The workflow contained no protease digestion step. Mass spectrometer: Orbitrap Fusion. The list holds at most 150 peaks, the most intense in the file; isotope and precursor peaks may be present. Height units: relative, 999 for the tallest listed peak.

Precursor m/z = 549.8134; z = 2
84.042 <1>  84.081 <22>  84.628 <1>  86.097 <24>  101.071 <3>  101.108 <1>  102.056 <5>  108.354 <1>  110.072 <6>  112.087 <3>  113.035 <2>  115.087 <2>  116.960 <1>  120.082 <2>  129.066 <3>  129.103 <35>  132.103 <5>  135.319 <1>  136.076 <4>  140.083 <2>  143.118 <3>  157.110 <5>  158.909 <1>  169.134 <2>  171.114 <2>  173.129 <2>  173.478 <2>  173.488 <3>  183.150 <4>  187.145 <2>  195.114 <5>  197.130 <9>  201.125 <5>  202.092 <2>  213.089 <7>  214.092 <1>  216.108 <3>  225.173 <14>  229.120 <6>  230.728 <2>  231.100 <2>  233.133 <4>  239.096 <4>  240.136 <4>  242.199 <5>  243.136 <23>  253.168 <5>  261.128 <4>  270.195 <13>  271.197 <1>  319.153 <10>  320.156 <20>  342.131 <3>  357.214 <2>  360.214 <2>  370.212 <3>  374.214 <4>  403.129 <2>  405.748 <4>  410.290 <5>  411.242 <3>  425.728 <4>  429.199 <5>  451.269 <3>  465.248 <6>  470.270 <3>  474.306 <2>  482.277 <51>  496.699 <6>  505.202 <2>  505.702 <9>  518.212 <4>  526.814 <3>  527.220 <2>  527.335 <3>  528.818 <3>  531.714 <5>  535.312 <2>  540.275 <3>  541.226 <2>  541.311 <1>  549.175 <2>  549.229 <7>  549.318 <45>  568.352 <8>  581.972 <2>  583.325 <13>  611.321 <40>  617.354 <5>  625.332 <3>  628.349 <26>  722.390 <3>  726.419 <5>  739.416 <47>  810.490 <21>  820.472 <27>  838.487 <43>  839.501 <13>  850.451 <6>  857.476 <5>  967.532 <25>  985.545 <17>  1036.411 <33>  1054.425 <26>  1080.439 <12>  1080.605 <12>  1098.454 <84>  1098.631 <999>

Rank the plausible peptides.
  RLPDEKVEL, probability 0.99

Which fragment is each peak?
- immonium K-NH3, 84.081
- immonium L/I, 86.097
- immonium K, 101.108
- immonium E, 102.056
- immonium R-NH3, 112.087
- y1, 132.103
- a2, 242.199
- y2-H2O, 243.136
- b2-NH3, 253.168
- b2, 270.195
- b2 isotope, 271.197
- y3, 360.214
- b6++, 370.212
- b4-NH3, 465.248
- b4, 482.277
- a5, 583.325
- b5, 611.321
- y5, 617.354
- b6-NH3, 722.390
- b6, 739.416
- a7, 810.490
- b7-H2O, 820.472
- b7, 838.487
- b8, 967.532
- parent, 1098.631

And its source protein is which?
Pericentriolar material 1 protein (PCM1, Q15154), residues 388 to 396.

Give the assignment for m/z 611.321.
The ion observed at m/z 611.321 is b5. It represents the first 5 residues (RLPDE), charge 1+.

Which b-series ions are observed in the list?
b2, b4, b5, b6, b7 and b8.